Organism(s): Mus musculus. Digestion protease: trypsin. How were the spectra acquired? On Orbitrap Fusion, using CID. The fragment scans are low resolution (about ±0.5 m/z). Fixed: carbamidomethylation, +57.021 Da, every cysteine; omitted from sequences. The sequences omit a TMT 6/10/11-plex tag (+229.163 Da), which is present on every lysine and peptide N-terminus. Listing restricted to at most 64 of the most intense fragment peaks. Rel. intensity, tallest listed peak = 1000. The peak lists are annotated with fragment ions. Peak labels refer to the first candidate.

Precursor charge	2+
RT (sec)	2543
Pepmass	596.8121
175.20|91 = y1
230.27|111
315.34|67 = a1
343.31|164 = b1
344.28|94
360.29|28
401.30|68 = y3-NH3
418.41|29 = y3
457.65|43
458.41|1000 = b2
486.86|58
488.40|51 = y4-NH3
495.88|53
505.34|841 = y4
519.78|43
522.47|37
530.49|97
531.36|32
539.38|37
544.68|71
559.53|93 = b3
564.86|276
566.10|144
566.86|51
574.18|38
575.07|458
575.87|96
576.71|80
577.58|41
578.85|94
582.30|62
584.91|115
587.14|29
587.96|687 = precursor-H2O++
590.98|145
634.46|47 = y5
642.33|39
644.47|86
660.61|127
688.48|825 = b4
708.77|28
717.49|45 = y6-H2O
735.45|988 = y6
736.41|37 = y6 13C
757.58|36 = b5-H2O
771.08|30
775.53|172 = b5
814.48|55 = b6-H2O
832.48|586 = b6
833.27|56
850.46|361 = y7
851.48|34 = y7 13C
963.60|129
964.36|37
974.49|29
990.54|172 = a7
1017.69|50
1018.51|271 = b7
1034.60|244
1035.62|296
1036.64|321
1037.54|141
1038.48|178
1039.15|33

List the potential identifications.
IDTESGWR (0.99)

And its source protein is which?
Microtubule-actin cross-linking factor 1, isoforms 1/2/3/4 (Macf1, Q9QXZ0), residues 2628 to 2635.

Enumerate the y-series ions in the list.
y1, y3, y4, y5, y6 and y7.

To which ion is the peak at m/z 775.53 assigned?
You are looking at b5 at m/z 775.53, which corresponds to the first 5 residues (IDTES), charge 1+.